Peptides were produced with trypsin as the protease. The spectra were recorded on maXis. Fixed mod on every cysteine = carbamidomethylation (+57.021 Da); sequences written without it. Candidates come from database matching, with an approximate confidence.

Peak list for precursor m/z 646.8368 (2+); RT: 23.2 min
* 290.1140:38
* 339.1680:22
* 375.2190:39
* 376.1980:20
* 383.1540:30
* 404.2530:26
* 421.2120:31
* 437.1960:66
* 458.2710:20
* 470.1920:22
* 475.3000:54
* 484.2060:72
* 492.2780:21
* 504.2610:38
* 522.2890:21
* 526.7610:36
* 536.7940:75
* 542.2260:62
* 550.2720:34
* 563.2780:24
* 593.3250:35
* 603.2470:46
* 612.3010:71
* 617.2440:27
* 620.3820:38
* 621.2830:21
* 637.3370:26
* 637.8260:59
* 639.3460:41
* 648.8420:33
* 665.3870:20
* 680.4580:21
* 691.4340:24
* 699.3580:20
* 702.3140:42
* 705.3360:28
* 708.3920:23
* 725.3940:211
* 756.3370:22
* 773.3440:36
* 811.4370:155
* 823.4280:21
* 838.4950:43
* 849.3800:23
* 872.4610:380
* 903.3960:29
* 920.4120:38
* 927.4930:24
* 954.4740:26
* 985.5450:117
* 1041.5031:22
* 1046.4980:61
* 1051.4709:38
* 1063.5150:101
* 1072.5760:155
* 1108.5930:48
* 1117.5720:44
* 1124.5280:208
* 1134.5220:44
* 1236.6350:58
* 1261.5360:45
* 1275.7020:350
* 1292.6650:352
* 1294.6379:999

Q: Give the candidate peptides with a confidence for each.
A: GYSIFSYATKR
How sure: 99%
Also possible: n/a

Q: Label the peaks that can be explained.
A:
mz,ion
290.1140,b3-H2O
421.2120,b4
458.2710,y4-NH3
475.3000,y4
536.7940,y9^2
550.2720,b5-H2O
637.8260,precursor-H2O^2
725.3940,y6
872.4610,y7
985.5450,y8
1072.5760,y9
1292.6650,precursor

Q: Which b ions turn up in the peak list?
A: b4.

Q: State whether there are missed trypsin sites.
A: It contains 1, located after K10.

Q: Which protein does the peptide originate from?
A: C-reactive protein (CRP, P02741), residues 66 to 76.